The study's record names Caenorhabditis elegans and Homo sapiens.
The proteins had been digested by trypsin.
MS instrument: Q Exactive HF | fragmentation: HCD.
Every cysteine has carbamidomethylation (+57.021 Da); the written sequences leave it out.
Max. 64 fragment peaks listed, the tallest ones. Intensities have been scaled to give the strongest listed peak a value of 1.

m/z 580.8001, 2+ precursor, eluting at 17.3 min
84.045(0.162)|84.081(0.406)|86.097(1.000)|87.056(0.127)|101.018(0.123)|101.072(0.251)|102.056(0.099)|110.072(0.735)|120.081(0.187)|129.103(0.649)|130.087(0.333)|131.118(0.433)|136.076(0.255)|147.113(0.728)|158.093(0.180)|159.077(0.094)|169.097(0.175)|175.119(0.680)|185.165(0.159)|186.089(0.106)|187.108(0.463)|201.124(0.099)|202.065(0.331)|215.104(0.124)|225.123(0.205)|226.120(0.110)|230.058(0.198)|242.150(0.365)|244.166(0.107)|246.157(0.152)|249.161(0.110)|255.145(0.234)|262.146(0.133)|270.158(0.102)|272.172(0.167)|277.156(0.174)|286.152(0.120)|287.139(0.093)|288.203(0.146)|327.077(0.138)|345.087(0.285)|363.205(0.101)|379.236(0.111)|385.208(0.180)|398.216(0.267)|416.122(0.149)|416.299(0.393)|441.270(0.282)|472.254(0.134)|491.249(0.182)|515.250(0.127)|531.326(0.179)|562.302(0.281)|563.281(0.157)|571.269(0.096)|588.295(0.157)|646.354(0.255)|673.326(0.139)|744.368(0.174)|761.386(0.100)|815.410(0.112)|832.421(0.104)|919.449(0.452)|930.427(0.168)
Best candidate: LQSADN[+0.9840]DIRK
How sure: very high, 99%
PTMs: deamidation on N6 | Formula: C47H81N15O19 | Calculated monoisotopic mass: 1159.5833 Da | Share of listed intensity explained: 38% | Bonds covered: 7 of 9 | Precursor neutral mass: 1159.586 Da
Ions assigned: Imm-Q-NH3 84.045 | Imm-K-NH3 84.081 | Imm-L/I 86.097 | Imm-Q 101.072 | y1-H2O 129.103 | y1-NH3 130.087 | y1 147.113 | b2-NH3 225.123 | b2 242.150 | y3 416.299 | b5 515.250 | y4 531.326 | y5 646.354 | y6 761.386 | y7 832.421 | y8 919.449